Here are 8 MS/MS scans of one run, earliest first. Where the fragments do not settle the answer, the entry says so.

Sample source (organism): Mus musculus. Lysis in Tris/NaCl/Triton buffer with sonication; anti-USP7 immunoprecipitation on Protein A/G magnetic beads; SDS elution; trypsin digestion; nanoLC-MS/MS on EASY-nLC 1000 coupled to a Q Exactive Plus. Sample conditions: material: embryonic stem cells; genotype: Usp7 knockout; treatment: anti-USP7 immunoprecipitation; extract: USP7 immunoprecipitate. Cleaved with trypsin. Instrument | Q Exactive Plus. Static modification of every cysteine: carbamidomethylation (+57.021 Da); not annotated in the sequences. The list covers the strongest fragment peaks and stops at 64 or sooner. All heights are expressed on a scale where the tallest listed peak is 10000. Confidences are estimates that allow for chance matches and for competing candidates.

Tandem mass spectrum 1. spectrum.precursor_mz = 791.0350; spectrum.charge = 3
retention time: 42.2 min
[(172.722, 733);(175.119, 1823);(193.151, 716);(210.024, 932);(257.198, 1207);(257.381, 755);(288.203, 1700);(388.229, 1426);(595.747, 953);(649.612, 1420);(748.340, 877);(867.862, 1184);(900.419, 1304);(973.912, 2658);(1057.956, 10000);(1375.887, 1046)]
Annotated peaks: y1 (175.119), y4 (388.229), y10 (900.419), y19^2 (867.862), y21^2 (973.912), y23^2 (1057.956), y24^3 (748.340), b2 (257.198)
First choice: KKPAPDAQAESGPGDGGGEPDGGVR, carrying a sodium ion in place of a proton (+21.982 Da) at an undetermined site
How sure: 40%

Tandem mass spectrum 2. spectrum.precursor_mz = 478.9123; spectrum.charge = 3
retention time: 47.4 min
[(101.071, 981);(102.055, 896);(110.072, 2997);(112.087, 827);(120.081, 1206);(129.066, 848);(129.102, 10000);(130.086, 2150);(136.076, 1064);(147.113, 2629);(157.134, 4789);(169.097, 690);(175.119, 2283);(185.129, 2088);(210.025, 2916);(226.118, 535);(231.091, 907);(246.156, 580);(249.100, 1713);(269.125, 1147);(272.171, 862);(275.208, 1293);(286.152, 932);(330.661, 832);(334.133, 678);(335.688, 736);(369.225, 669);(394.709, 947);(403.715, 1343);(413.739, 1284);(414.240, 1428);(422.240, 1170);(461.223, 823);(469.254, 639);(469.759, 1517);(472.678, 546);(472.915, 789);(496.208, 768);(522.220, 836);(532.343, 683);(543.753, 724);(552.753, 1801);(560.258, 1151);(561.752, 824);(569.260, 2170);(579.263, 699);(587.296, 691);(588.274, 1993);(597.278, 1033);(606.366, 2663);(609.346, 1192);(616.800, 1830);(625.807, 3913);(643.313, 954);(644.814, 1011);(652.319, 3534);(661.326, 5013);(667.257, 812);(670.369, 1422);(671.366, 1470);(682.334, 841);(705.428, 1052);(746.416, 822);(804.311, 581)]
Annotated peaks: y1 (147.113), y2 (275.208), y5 (532.343), y8^2 (461.223), y10^2 (569.260), y11^2 (625.807), y12^2 (661.326), b2 (185.129), b6 (667.257), b7 (804.311), b12^2 (644.814), y1-H2O (129.102), y1-NH3 (130.086), y10-H2O^2 (560.258), y11-H2O^2 (616.800), y12-H2O^2 (652.319), b10-H2O^2 (522.220), a2 (157.134), precursor-H2O^3 (472.915), E immonium (102.055), H immonium (110.072)
First choice: LAISEDHVASVKK with a calcium ion in place of two protons (+37.947 Da); the site is not settled
How sure: 90%

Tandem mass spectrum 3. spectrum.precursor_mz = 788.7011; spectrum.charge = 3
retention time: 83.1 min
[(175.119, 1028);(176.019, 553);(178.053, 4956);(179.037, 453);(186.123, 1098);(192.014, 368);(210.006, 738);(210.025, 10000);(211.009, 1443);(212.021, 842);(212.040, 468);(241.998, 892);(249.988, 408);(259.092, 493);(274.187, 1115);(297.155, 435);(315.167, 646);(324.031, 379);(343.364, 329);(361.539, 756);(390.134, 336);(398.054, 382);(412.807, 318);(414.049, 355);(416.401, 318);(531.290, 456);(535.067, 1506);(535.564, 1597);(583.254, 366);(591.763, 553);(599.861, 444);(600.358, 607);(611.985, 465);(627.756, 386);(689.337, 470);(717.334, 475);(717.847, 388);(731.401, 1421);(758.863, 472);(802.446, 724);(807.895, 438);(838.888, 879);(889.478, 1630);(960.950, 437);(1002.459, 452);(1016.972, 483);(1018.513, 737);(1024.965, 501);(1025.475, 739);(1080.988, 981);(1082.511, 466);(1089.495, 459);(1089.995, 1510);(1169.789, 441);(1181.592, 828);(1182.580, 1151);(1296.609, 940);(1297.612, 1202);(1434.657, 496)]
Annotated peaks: y1 (175.119), y2 (274.187), y4 (531.290), y6 (731.401), y7 (802.446), y8 (889.478), y9 (1018.513), y10 (1181.592), y11 (1296.609), y12^2 (717.334), y17^2 (1024.965), y18^2 (1089.495), b2 (186.123), b3 (315.167), b10^2 (591.763), y18-NH3^2 (1080.988), b3-H2O (297.155), b10-NH3^2 (583.254), internal-EEM (390.134), y17^2+i (1025.475), y18^2+i (1089.995), y11+i (1297.612)
First choice: GKEEMLNQHDYESASLQEVR at M+1
How sure: 50%
Alternative assignments: GKEEMLN[+0.9840]QHDYESASLQEVR - 30%; GKEEMLNQ[+0.9840]HDYESASLQEVR - 5%

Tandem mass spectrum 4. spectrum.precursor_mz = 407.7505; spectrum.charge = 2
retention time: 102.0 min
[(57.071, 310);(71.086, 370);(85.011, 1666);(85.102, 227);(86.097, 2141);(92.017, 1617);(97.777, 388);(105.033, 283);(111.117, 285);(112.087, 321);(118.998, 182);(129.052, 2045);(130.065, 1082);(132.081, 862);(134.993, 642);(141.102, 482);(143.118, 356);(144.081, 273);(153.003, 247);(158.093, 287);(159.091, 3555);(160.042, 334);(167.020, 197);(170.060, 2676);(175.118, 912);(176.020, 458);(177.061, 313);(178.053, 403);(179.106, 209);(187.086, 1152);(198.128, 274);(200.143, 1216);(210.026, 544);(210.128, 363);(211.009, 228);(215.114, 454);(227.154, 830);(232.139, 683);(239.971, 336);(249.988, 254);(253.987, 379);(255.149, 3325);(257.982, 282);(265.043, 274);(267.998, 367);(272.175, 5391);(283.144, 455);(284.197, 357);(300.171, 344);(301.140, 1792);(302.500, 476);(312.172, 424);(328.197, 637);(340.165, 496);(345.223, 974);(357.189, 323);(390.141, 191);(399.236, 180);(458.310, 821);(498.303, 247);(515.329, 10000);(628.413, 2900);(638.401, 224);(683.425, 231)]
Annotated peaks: y5 (515.329), y6 (628.413), b2 (300.171), b3 (399.236), y5-NH3 (498.303), a2 (272.175), L/I immonium (86.097), R-NH3 immonium (112.087), W immonium (159.091)
First choice: WLVLRGA
How sure: 75%

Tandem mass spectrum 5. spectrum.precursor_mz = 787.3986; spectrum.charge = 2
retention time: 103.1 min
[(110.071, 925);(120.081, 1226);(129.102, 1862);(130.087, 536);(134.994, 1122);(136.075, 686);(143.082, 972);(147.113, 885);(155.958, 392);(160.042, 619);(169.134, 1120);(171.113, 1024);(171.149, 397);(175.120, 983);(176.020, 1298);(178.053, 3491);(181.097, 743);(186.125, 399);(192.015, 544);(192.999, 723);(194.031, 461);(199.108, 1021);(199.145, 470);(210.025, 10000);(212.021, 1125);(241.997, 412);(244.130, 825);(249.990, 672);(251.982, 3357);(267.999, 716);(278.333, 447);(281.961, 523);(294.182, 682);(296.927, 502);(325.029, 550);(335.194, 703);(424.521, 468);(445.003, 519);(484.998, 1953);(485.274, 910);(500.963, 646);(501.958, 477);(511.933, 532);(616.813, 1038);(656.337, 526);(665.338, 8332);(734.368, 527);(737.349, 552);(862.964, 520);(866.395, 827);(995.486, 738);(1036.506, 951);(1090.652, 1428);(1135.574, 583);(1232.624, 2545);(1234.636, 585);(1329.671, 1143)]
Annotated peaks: y1 (147.113), y3 (335.194), y6 (737.349), y7 (866.395), y9 (1036.506), y10 (1135.574), y11 (1232.624), y11^2 (616.813), y12 (1329.671), y12^2 (665.338), b2 (143.082), b3 (244.130), y1-H2O (129.102), y1-NH3 (130.087), y12-H2O^2 (656.337), internal-PPV (294.182)
First choice: AATPPVGLETWDTSK at M+1
How sure: 99%

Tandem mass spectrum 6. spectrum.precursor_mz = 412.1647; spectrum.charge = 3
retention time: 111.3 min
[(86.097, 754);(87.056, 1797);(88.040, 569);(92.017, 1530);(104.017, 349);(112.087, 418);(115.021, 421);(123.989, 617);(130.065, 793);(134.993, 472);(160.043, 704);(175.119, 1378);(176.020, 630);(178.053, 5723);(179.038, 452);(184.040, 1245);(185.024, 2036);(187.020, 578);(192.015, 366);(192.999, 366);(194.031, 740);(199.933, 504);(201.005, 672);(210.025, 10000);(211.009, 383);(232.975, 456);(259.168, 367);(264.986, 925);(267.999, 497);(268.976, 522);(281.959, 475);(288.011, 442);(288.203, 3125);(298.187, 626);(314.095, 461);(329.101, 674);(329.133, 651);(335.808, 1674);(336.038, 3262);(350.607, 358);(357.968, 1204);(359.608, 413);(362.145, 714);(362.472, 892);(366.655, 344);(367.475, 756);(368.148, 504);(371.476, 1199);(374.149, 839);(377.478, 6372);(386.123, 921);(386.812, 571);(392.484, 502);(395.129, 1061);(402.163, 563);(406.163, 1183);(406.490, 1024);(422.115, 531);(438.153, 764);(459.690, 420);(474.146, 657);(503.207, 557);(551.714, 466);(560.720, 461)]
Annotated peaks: y1 (175.119), y2 (288.203), y6^2 (366.655), y7^2 (459.690), y8^2 (503.207), y8^3 (335.808), y9^2 (560.720), y9^3 (374.149), y5-H2O^2 (329.133), y9-H2O^2 (551.714), a1 (87.056), precursor-H2O^3 (406.163), precursor-NH3^3 (406.490), L/I immonium (86.097), D immonium (88.040), R-NH3 immonium (112.087)
First choice: NDSWGSFDLR with a calcium ion in place of two protons (+37.947 Da); the site is not settled
How sure: 65%

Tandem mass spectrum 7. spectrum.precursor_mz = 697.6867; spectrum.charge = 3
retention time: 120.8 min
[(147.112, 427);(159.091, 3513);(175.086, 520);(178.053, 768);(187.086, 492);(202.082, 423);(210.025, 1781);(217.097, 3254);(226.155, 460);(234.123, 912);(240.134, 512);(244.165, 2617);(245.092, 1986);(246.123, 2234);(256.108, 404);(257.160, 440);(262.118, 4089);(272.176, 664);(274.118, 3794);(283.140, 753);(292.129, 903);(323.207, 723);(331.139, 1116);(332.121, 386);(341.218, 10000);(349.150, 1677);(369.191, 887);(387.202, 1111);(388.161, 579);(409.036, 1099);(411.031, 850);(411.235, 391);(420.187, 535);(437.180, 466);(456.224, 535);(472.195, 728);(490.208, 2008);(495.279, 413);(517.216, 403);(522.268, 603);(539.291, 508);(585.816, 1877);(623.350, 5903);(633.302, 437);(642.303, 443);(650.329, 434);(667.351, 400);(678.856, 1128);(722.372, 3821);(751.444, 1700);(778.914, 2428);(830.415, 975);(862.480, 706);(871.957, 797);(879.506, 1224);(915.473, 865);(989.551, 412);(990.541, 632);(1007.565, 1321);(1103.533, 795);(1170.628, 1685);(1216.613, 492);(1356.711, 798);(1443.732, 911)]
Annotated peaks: y2 (272.176), y3 (387.202), y17^2 (915.473), b11 (1216.613), b14 (1443.732), b14^2 (722.372), b15^2 (778.914), y3-H2O (369.191), y4-NH3 (517.216)
First choice: YPETTEGGRPKLGGLM[+15.9949]DPR at M+1
How sure: 30%

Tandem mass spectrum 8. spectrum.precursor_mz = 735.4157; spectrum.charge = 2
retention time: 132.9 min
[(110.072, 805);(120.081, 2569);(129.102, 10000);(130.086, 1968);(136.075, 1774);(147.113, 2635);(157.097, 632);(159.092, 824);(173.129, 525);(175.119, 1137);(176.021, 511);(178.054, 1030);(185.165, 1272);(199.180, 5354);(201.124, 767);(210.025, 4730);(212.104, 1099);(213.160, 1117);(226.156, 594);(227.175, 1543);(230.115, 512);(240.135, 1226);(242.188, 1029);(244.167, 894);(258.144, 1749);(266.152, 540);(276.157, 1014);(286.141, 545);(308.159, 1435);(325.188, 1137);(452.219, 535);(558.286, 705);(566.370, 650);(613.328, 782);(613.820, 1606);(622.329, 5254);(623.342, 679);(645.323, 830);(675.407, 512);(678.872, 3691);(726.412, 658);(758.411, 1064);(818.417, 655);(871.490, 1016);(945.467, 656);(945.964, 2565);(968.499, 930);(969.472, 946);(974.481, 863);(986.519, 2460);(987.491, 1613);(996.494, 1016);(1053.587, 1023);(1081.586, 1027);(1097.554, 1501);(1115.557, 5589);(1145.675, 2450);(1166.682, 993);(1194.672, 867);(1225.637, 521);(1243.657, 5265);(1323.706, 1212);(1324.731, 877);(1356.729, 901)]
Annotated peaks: no ion series assigned
First choice: unidentified